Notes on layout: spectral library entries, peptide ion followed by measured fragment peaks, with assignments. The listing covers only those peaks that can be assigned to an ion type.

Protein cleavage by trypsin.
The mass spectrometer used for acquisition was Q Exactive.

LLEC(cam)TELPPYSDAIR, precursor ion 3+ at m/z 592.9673
x=133.0434 y=8 imm C(cam)
x=136.0759 y=54 imm Y
x=175.1193 y=44 y1
x=199.1806 y=47 a2
x=215.1391 y=7 LE-CO internal
x=227.1757 y=26 b2
x=233.1289 y=7 PY-CO internal
x=243.1342 y=11 LE internal
x=251.1026 y=6 YS internal
x=261.1230 y=7 PY internal
x=356.2180 y=7 b3
x=359.2404 y=27 y3
x=561.2996 y=32 y5
x=724.3629 y=33 y6
x=728.3254 y=5 b6-H2O
x=746.3370 y=6 b6
x=821.4153 y=100 y7
x=918.4702 y=32 y8
Posterior probability: 99%